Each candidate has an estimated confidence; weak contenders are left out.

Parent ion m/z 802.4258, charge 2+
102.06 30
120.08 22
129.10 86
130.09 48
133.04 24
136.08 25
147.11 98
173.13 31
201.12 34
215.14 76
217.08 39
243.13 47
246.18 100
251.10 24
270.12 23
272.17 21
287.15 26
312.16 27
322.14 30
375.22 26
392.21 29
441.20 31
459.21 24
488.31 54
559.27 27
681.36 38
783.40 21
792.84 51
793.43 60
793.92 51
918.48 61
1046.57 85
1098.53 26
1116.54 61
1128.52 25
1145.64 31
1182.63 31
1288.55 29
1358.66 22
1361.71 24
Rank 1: ELSEVKDSLDIEVK
Estimated confidence: 0.99
Theoretical neutral mass: 1602.8352 Da
Intensity explained: 68%
Bonds covered: 8 of 13
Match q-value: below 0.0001
Measured neutral mass: 1602.837 Da
Residues whose order the peaks leave open: E1-L2, S3-E4, D7-D10
Peak identities: 102.06 (a1), 129.10 (y1-H2O), 130.09 (y1-NH3), 147.11 (y1), 173.13 (internal LS-CO), 201.12 (internal LS), 215.14 (a2), 217.08 (internal SE), 243.13 (b2), 246.18 (y2), 312.16 (b3-H2O), 375.22 (y3), 441.20 (b4-H2O), 459.21 (b4), 488.31 (y4), 681.36 (y12^2), 918.48 (y8), 1046.57 (y9), 1098.53 (b10-H2O), 1116.54 (b10), 1145.64 (y10), 1358.66 (b12), 1361.71 (y12)

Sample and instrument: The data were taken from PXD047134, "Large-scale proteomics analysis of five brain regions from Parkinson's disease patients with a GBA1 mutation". The sample is from Homo sapiens. Recorded for this sample: material: brain tissue; clinical group: idiopathic Parkinson's disease. Enzyme: trypsin. Data were collected with HCD fragmentation on Q Exactive HF.